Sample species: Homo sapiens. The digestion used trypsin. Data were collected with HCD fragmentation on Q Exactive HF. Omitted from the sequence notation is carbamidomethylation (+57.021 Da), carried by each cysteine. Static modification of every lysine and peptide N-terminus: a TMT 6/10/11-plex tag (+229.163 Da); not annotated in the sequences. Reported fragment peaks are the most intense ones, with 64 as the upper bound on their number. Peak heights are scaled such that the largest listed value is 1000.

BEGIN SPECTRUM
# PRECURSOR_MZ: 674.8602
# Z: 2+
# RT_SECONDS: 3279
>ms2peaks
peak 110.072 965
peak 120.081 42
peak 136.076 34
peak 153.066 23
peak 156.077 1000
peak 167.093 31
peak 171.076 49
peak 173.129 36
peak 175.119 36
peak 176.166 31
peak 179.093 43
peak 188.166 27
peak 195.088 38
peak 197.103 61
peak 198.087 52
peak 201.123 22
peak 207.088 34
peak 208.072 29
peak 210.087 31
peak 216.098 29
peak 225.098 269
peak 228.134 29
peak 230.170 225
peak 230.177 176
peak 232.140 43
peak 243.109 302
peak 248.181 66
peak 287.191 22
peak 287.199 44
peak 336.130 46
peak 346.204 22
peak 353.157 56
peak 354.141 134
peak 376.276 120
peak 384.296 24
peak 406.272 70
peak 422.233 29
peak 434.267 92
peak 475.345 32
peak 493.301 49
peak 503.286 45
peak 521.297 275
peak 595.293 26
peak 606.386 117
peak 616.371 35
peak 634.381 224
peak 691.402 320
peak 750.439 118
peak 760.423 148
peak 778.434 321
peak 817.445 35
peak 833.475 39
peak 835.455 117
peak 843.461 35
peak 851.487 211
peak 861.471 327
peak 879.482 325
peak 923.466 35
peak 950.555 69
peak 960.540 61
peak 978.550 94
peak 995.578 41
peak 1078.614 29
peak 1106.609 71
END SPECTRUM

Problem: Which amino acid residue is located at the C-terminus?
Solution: The residue is histidine (H).

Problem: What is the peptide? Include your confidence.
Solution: GFSLGSTVQSH (confidence 99%)

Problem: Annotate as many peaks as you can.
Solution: y(1) = 156.077 | imm(H) = 110.072 | b(7)-H2O = 861.471 | b(7) = 879.482 | b(6) = 778.434 | b(5) = 691.402 | y(2) = 243.109 | b(3) = 521.297 | y(2)-H2O = 225.098 | whole tag = 230.170 | b(4) = 634.381 | a(7) = 851.487 | b(6)-H2O = 760.423 | y(3)-NH3 = 354.141 | a(6) = 750.439 | a(4) = 606.386 | b(8) = 978.550 | b(2) = 434.267 | b(9) = 1106.609 | a(2) = 406.272 | a(8) = 950.555 | b(8)-H2O = 960.540 | y(3)-H2O = 353.157 | QS-H2O internal = 198.087 | a(3) = 493.301 | b(3)-H2O = 503.286 | imm(F) = 120.081 | SL-CO internal = 173.129 | b(4)-H2O = 616.371 | VQ internal = 228.134 | a(9) = 1078.614 | QS internal = 216.098 | b(1) = 287.191 | SL internal = 201.123

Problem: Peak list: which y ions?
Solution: y1 and y2.

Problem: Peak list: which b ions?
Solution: b1, b2, b3, b4, b5, b6, b7, b8 and b9.

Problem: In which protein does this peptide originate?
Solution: Guanylate-binding protein 1 (GBP1, P32455), residues 64 to 74.